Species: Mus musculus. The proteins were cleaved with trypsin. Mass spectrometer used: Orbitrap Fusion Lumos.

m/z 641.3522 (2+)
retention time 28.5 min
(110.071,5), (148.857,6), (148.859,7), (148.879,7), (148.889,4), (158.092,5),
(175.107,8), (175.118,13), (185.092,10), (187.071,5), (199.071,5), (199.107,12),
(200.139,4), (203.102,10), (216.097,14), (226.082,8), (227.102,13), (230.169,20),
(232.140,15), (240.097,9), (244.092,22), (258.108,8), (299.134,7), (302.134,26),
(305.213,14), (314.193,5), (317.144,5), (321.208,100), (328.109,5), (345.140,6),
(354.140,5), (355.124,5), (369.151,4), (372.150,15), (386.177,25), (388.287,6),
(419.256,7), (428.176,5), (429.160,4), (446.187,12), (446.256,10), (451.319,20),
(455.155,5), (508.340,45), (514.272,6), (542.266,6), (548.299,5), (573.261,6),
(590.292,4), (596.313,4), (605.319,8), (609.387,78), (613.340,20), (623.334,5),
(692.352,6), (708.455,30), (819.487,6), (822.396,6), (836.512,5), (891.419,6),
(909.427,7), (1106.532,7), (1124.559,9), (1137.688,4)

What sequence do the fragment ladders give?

Since the precursor at m/z 641.3522 has charge 2+, its neutral mass is 1280.690 Da.

y ladder, starting at 19.018 for water plus a proton, read from the C-terminus:
y1 451.319: +432.301 = K(+304.21)
y2 508.340: +57.021 = G
y3 609.387: +101.047 = T
y4 708.455: +99.068 = V
y5 836.512: +128.057 = Q
The last y ion falls 445.19 short of MH+, which corresponds to a gap (residues unknown)

From the N-terminus, the b series, with one proton (1.007) as its origin:
b2 203.102: +202.095 = a gap that could be A + M, or T + T
b3 317.144: +114.042 = N
b4 446.187: +129.043 = E

So far the sequence reads [gap 202.095]NEQVTGK[+304.2071], with masses in place of the unread parts.

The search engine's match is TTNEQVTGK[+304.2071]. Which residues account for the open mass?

202.095 Da is TT, whose residues add up to 202.095.
The peptide's calculated mass is 1280.690 Da.

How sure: near certain
Assignments:
175.107 a(2)
185.092 b(2)-H2O
203.102 b(2)
299.134 b(3)-H2O
305.213 intact tag
317.144 b(3)
345.140 internal TNE
354.140 internal NEQ-H2O
372.150 internal NEQ
428.176 b(4)-H2O
429.160 b(4)-NH3
446.187 b(4)
451.319 y(1)
508.340 y(2)
609.387 y(3)
708.455 y(4)
819.487 y(5)-NH3
836.512 y(5)